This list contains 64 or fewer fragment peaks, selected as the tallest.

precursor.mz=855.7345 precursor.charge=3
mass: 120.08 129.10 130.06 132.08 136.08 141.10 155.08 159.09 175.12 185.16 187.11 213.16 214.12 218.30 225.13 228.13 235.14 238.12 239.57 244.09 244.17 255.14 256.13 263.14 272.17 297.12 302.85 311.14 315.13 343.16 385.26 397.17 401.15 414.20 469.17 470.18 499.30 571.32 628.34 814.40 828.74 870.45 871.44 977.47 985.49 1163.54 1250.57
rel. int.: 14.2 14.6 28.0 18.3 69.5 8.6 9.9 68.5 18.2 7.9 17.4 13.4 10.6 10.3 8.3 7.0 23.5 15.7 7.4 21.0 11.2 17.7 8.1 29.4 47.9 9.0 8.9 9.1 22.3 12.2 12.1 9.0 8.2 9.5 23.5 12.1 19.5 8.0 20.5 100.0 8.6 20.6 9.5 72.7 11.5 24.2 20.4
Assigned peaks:
175.12 y1 +R
272.17 y2 +P
385.26 y3 +L
499.30 y4 +N
628.34 y5 +E
814.40 y7 +GE
977.47 y8 +Y
1163.54 y9 +W
1250.57 y10 +S
263.14 b2 +VY
255.14 y2-17
235.14 a2
155.08 GP internal
214.12 VN internal
228.13 NL internal
238.12 PAS-18 internal
244.09 NE internal
256.13 PAS internal
297.12 NEA-18 internal
315.13 NEA internal
343.16 VNE internal
414.20 VNEA internal
136.08 immonium Y
159.09 immonium W
First choice: VYVNEALGDEGPASWYGEENLPR
ID confidence: good
Share of listed intensity explained: 70%
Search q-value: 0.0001
From protein: FAD-linked oxidoreductase fmqD (fmqD, Q4WLW6)
Measured neutral mass: 2564.182 Da
Cleavage: one end was not made by the enzyme
Order not fixed by the main ion series: V1-Y2, V3-A13, G17-E18

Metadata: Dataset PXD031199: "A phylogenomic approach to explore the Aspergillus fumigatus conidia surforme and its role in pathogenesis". Sample conditions: material: conidial surface peptides (trypsin shaving); medium: potato dextrose agar. The peptides come from proteins digested with trypsin. Recorded on Q Exactive HF.